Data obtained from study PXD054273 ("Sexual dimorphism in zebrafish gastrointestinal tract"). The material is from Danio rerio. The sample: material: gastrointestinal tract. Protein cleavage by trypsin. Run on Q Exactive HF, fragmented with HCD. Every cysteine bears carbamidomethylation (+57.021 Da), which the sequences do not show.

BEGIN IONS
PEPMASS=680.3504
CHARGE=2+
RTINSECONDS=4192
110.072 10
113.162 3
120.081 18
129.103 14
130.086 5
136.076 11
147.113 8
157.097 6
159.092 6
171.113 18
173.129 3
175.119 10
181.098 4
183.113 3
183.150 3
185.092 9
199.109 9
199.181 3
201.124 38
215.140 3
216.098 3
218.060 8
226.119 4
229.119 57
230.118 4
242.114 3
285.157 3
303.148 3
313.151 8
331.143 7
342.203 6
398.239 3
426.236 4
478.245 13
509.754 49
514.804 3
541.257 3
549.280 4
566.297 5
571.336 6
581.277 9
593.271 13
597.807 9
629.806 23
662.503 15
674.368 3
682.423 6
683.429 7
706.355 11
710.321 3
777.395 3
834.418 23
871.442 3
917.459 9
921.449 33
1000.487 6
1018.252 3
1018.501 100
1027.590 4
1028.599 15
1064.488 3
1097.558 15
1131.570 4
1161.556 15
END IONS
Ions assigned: 157.097 [int(PS-28)], 175.119 [y1], 185.092 [int(PS)], 201.124 [a2], 216.098 [int(SGA)], 229.119 [b2], 242.114 [int(PSG)], 313.151 [int(PSGA)], 342.203 [b3], 426.236 [int(PSGAI)], 478.245 [y4], 509.754 [y10^2], 566.297 [y11^2], 593.271 [y5], 706.355 [y6], 777.395 [y7], 834.418 [y8], 921.449 [y9], 1000.487 [y10-18], 1018.501 [y10]
Ranking:
* DLLPSGAIDAMTR (prob. 99%)
Mods: none
Molecular formula: C57H98N16O20S
Calculated mass: 1358.6864 Da
Precursor mass error: -0.1 ppm
Bond coverage: 9 of 12
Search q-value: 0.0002
Precursor neutral mass: 1358.686 Da
Residues the ladder does not order: D1-L2, A10-T12